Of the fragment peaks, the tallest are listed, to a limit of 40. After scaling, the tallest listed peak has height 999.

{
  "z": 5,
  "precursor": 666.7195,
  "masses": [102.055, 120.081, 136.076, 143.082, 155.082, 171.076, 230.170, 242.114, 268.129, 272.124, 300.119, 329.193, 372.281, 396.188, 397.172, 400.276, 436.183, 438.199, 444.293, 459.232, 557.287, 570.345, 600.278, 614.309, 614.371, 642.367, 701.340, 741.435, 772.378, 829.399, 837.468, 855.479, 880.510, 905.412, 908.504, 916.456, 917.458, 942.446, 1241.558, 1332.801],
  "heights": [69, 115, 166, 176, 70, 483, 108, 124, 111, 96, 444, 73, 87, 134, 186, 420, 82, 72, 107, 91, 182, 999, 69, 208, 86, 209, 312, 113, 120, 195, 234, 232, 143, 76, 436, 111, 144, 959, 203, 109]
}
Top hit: [+229.1629]-GLP[+15.9949]GPP[+15.9949]GAP[+15.9949]GPQGFQGPP[+15.9949]GEP[+15.9949]GEP[+15.9949]GASGPMGPR, probability 0.35; none of these, probability 0.65
Explained peaks:
- 329.19: y3
- 557.29: y5
- 614.31: y6
- 701.34: y7
- 772.38: y8
- 829.40: y9
- 942.45: y10
- 1241.56: y13
- 400.28: b2
- 570.35: b4
- 837.47: b7
- 908.50: b8
- 372.28: a2
- 880.51: a8
- 143.08: P[+15.9949]G-CO internal
- 155.08: GP internal
- 171.08: P[+15.9949]G internal
- 242.11: P[+15.9949]GA internal
- 268.13: P[+15.9949]GP internal
- 300.12: P[+15.9949]GE internal
- 396.19: P[+15.9949]GPQ internal
- 397.17: PP[+15.9949]GE internal
- 438.20: P[+15.9949]GPP[+15.9949]G internal
- 600.28: P[+15.9949]GPQGF internal
- 102.06: immonium E
- 120.08: immonium F
- 230.17: cleaved tag

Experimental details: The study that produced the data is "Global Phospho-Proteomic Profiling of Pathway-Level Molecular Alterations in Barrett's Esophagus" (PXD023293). In terms of species, the sample is from Homo sapiens. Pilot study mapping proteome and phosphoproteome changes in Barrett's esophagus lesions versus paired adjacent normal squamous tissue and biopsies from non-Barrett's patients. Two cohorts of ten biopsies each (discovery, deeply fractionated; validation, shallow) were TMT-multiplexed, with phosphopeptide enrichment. The sample: material: esophageal biopsy; multiplexed: Barrett's esophagus, paired adjacent normal and non-Barrett's control biopsies. Digestion protease: trypsin. Instrument | Q Exactive HF-X. Fragments with a clear isotope pattern were recalculated as singly charged ions.